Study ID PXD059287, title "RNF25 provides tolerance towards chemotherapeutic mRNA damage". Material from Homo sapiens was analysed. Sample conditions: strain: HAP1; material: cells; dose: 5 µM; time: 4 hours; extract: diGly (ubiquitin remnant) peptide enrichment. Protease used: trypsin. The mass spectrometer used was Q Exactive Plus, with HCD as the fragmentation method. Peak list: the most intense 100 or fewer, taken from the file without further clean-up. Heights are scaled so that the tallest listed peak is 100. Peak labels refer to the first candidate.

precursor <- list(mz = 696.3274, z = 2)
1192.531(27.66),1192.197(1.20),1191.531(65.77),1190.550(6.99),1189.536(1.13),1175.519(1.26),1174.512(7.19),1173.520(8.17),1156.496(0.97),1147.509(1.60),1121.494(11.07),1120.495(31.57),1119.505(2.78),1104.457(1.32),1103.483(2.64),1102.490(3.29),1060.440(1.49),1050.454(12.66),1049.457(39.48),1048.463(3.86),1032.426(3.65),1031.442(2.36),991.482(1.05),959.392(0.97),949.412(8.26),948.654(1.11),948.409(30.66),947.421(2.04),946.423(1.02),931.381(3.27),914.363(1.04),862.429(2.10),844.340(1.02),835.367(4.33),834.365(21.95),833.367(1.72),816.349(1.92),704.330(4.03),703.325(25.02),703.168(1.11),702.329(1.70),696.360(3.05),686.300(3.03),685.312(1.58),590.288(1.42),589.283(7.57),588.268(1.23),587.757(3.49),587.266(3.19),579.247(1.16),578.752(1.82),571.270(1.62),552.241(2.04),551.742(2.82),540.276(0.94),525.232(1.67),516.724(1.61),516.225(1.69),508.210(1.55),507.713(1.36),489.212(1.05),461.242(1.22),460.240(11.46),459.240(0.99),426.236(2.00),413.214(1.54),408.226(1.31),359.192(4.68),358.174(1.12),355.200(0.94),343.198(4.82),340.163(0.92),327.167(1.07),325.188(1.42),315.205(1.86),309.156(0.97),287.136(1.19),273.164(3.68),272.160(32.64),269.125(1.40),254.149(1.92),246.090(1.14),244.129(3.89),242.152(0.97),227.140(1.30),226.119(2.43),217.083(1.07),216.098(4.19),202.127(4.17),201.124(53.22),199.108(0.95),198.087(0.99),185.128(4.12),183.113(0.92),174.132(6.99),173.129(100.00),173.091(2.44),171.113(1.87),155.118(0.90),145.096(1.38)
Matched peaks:
y1 +R(+10.01): 185.128
y3 +SS: 359.192
y4 +T: 460.240
y5 +E: 589.283
y6 +N: 703.325
y7 +M: 834.365
y8 +N: 948.409
y9 +T: 1049.457
y9^2: 525.232
y11 +AA: 1191.531
b2 +TV: 201.124
b3 +A: 272.160
b4 +A: 343.198
b11: 1120.495
y5-18: 571.270
y6-18: 685.312
y6-17: 686.300
y7-18: 816.349
y8-17: 931.381
y9-18: 1031.442
y9-17: 1032.426
y9-18^2: 516.225
y10-18^2: 551.742
y11-18: 1173.520
y11-18^2: 587.266
y11-17^2: 587.757
b2-18: 183.113
b3-18: 254.149
b4-18: 325.188
b5-18: 426.236
b6-18: 540.276
b11-18: 1102.490
a2: 173.129
a4: 315.205
int(AT-28): 145.096
int(VA): 171.113
int(AT): 173.091
int(TN-18): 198.087
int(TN): 216.098
int(AAT-18): 226.119
int(VAA): 242.152
int(AAT): 244.129
int(NM): 246.090
int(ATN-18): 269.125
int(ATN): 287.136
int(AATN): 358.174
a2 13C: 174.132
b2 13C: 202.127
b3 13C: 273.164
y4 13C: 461.242
y9-18^2 13C: 516.724
y10-18^2 13C: 552.241
y5 13C: 590.288
y6 13C: 704.330
y7 13C: 835.367
y8 13C: 949.412
y9 13C: 1050.454
b11 13C: 1121.494
y11 13C: 1192.531
Potential peptides:
  TVAATNMNETSSR(+10.01) - 99%
Modified residues: a heavy SILAC label on R13
Elemental formula: C47[13C]6H92N14[15N]4O23S
Calculated monoisotopic mass: 1390.6386 Da
Mass error: +1.2 ppm
Intensity explained: 89%
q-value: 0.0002
Neutral mass: 1390.640 Da
Order not shown by the fragments: T1-V2